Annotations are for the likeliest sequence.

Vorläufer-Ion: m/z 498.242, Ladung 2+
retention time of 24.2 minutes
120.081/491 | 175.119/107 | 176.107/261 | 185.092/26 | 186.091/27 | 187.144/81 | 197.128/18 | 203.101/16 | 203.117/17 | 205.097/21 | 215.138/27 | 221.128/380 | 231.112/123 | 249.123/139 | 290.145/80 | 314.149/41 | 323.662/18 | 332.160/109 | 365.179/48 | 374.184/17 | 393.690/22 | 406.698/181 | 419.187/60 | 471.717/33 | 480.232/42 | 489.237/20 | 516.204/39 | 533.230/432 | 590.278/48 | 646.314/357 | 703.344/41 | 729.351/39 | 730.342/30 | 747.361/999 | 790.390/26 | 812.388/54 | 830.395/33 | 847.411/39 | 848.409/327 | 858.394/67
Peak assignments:
m/z 175.12: y1 +R
m/z 290.15: y2 +D
m/z 419.19: y3 +E
m/z 533.23: y4 +N
m/z 646.31: y5 +L
m/z 323.66: y5^2
m/z 747.36: y6 +T
m/z 374.18: y6^2
m/z 848.41: y7 +T
m/z 249.12: b2 +FT
m/z 516.20: y4-NH3
m/z 729.35: y6-H2O
m/z 365.18: y6-H2O^2
m/z 830.40: y7-H2O
m/z 231.11: b2-H2O
m/z 332.16: b3-H2O
m/z 221.13: a2
m/z 489.24: p-H2O^2
m/z 185.09: internal-TT-H2O
m/z 187.14: internal-TL-CO
m/z 197.13: internal-TL-H2O
m/z 203.10: internal-TT
m/z 215.14: internal-TL
m/z 120.08: immonium F
Sequence: FTTLNEDR (very strong)
Formula: C42H66N12O16
Calculated monoisotopic mass: 994.4720 Da
Cleavages seen: 7 of 7
Observed mass: 994.469 Da

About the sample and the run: Peptides were produced with trypsin as the protease. These are HCD spectra acquired on LTQ Orbitrap Elite.